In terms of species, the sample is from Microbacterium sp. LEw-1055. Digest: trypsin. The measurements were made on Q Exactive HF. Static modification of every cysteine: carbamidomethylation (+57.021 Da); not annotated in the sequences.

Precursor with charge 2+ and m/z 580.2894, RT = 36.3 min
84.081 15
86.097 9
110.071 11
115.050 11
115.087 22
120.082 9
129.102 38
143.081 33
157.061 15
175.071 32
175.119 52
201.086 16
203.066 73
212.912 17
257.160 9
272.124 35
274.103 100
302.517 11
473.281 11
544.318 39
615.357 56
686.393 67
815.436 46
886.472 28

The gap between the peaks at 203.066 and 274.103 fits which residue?
The peaks are 71.037 apart, matching alanine (A) with residue mass 71.037.

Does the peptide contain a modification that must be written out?
None to report.

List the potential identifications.
  SDAAEAAAQAVR, confident, 99%

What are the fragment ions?
175.119 = y1 | 473.281 = y4 | 544.318 = y5 | 615.357 = y6 | 686.393 = y7 | 815.436 = y8 | 886.472 = y9 | 203.066 = b2 | 274.103 = b3 | 257.160 = y2-NH3 | 175.071 = a2 | 115.087 = int AA-CO | 143.081 = int AA | 201.086 = int AE | 272.124 = int AAE

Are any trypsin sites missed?
No.

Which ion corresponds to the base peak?
The ion b3 accounts for m/z 274.103: the first 3 residues (SDA), charge 1+.